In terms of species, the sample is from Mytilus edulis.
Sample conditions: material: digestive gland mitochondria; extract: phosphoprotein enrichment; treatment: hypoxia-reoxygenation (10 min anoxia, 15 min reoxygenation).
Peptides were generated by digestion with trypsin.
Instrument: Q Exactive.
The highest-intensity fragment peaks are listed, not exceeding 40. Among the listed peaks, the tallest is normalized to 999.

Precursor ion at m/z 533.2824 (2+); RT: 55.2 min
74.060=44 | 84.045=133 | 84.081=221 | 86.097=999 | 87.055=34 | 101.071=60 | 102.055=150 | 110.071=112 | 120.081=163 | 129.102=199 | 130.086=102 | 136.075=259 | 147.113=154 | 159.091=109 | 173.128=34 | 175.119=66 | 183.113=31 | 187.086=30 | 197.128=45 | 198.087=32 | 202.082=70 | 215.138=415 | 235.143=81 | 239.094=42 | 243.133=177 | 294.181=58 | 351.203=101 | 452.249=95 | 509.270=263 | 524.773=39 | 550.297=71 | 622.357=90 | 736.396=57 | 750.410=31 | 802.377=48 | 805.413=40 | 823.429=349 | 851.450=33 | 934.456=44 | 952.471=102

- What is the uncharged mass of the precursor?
  (m/z − 1.00728) × 2 = 1064.550 Da.

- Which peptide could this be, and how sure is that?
  1) LESNIGTGFK - 0.99

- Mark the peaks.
  y1 at 147.113; y2 at 294.181; y3 at 351.203; y4 at 452.249; y5 at 509.270; y6 at 622.357; y7 at 736.396; y8 at 823.429; y9 at 952.471; b2 at 243.133; y1-H2O at 129.102; y1-NH3 at 130.086; y8-H2O at 805.413; y9-H2O at 934.456; a2 at 215.138; prec-NH3++ at 524.773; internal SN at 202.082; T immonium at 74.060; E-H2O immonium at 84.045; K-NH3 immonium at 84.081; L/I immonium at 86.097; N immonium at 87.055; E immonium at 102.055; F immonium at 120.081

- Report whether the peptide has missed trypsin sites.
  Count: 0.

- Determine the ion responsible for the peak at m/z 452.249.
  Peak m/z 452.249 -> y4: the last 4 residues (TGFK), charge 1+.

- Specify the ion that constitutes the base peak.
  At m/z 86.097: L/I immonium, corresponding to the immonium ion of leucine or isoleucine.